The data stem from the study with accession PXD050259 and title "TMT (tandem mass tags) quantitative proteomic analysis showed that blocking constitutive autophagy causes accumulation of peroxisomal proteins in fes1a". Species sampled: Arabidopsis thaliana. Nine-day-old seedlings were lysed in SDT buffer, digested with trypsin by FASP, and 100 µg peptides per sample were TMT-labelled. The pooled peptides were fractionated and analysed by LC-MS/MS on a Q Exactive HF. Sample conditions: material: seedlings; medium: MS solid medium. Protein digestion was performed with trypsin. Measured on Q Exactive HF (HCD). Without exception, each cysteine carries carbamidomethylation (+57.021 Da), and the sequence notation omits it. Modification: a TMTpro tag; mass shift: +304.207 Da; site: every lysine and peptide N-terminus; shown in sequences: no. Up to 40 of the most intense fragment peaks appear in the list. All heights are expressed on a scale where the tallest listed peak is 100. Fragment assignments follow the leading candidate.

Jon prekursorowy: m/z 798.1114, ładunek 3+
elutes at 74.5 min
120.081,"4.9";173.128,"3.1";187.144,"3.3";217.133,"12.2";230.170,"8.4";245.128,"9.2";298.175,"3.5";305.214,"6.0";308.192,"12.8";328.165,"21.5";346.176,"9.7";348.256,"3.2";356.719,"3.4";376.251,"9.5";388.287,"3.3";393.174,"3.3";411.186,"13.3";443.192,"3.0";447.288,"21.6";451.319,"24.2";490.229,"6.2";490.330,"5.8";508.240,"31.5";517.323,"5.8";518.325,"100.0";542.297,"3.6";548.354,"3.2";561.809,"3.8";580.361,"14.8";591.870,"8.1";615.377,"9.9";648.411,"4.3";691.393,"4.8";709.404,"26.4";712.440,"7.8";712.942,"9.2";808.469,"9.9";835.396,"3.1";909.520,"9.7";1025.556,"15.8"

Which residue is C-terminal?
It is lysine (K).

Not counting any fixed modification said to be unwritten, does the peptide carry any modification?
No, none.

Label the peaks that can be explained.
451.319 [y(1) +K] | 580.361 [y(2) +E] | 709.404 [y(3) +E] | 808.469 [y(4) +V] | 909.520 [y(5) +T] | 376.251 [b(1) +A] | 447.288 [b(2) +A] | 518.325 [b(3) +A] | 615.377 [b(4) +P] | 1025.556 [b(8)] | 691.393 [y(3)-18] | 348.256 [a(1)] | 490.330 [a(3)] | 217.133 [internal PF-28] | 245.128 [internal PF] | 328.165 [internal PFT-18] | 346.176 [internal PFT] | 411.186 [internal PPTD] | 508.240 [internal PPPTD] | 120.081 [immonium F] | 305.214 [tag ion]

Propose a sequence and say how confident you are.
* AAAPPPTDPFTLTVEEK | almost certain